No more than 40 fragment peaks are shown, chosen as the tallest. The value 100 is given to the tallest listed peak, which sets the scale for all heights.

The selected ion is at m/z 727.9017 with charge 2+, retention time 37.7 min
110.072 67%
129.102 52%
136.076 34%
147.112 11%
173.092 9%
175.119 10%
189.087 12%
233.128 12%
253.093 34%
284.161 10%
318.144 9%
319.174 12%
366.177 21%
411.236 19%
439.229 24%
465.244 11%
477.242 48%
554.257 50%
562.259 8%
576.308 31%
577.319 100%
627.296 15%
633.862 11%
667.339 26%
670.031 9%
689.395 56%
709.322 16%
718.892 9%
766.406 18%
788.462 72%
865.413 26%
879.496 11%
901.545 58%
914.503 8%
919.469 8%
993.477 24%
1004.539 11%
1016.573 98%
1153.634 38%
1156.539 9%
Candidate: STVHEIVLVGGSTR (99%)
Modified residues: none
Monoisotopic mass: 1453.7889 Da
Matched intensity: 45%
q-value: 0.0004
Measured neutral mass: 1453.789 Da
What each peak is:
- y8, 788.462
- imm(H), 110.072
- y9, 901.545
- y7, 689.395
- b5, 554.257
- y5, 477.242
- y6, 576.308
- b6, 667.339
- internal-VHE, 366.177
- b7, 766.406
- b2, 189.087
- y12++, 633.862
- b8, 879.496
- y1, 175.119
- parent-H2O++, 718.892

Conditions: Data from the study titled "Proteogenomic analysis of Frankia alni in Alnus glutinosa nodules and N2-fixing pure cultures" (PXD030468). Sample conditions: organism: Frankia alni; strain: ACN14a. Proteolytic enzyme: trypsin. Which instrument? Q Exactive HF.